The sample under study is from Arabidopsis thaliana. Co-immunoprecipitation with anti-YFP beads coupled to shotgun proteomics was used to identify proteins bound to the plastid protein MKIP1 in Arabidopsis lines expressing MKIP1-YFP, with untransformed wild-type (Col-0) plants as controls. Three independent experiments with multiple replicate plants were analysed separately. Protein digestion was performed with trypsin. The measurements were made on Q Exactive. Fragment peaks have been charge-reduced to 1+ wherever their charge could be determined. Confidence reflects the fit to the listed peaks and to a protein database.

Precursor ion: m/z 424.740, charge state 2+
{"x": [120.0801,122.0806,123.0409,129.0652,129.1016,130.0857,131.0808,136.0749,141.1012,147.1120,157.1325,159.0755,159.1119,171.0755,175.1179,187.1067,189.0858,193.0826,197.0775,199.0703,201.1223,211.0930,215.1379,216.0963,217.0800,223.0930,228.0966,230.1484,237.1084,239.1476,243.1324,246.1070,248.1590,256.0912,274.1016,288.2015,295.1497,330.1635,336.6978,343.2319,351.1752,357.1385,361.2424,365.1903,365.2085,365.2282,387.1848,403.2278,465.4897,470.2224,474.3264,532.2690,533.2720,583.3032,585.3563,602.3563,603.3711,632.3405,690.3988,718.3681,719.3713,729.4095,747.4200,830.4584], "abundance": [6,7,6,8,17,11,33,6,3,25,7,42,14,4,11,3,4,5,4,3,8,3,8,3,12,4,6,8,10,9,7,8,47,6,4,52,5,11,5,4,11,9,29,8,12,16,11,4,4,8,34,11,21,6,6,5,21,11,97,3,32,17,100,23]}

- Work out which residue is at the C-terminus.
  Lysine [K].

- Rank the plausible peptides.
  TGSEILTK
Confidence in the match: 99%

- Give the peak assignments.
  747.4200 = y7, 690.3988 = y6, 248.1590 = y2, 159.0755 = b2, 474.3264 = y4, 131.0808 = a2, 361.2424 = y3, 147.1120 = y1, 603.3711 = y5, 129.1016 = y1-H2O, 729.4095 = y7-H2O, 365.2085 = y7-H2O 2+, 217.0800 = SE internal, 130.0857 = y1-NH3, 387.1848 = GSEI internal, 330.1635 = SEI internal, 357.1385 = b4-H2O, 215.1379 = LT internal, 230.1484 = y2-H2O, 246.1070 = b3, 470.2224 = b5-H2O, 243.1324 = EI internal, 585.3563 = y5-H2O, 583.3032 = b6-H2O, 256.0912 = GSE-H2O internal, 228.0966 = b3-H2O, 336.6978 = y6-H2O 2+, 189.0858 = SE-CO internal, 274.1016 = GSE internal, 343.2319 = y3-H2O, 199.0703 = SE-H2O internal

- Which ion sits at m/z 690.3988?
  The ion observed at m/z 690.3988 is y6. It represents the last 6 residues (SEILTK), charge 1+.